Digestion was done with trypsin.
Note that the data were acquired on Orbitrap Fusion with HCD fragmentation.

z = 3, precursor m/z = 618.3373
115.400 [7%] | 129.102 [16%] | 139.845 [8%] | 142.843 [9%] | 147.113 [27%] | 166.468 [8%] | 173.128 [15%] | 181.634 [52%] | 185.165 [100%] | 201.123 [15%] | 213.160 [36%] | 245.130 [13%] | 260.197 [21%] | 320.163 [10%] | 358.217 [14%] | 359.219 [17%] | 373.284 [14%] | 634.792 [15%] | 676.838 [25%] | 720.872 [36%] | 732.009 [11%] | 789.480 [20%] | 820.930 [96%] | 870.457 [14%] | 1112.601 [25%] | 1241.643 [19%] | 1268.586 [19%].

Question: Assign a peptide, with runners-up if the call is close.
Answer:
#1 LVSLAQEGHEITSDLLK | almost certain, 99%

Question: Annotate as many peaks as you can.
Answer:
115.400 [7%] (unknown) | 129.102 [16%] (y1-H2O) | 139.845 [8%] (unknown) | 142.843 [9%] (unknown) | 147.113 [27%] (y1) | 166.468 [8%] (unknown) | 173.128 [15%] (int. SL-CO) | 181.634 [52%] (unknown) | 185.165 [100%] (a2) | 201.123 [15%] (int. SL) | 213.160 [36%] (b2) | 245.130 [13%] (unknown) | 260.197 [21%] (y2) | 320.163 [10%] (unknown) | 358.217 [14%] (unknown) | 359.219 [17%] (unknown) | 373.284 [14%] (y3) | 634.792 [15%] (unknown) | 676.838 [25%] (y12-NH3++) | 720.872 [36%] (y13++) | 732.009 [11%] (unknown) | 789.480 [20%] (y7) | 820.930 [96%] (y15++) | 870.457 [14%] (y16++) | 1112.601 [25%] (y10) | 1241.643 [19%] (y11) | 1268.586 [19%] (unknown).

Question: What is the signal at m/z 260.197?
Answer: What appears at m/z 260.197 is y2, namely the last 2 residues (LK), charge 1+.

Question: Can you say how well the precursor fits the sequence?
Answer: Computed m/z 618.3387, giving -2.2 ppm error.

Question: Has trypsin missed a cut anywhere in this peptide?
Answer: None present.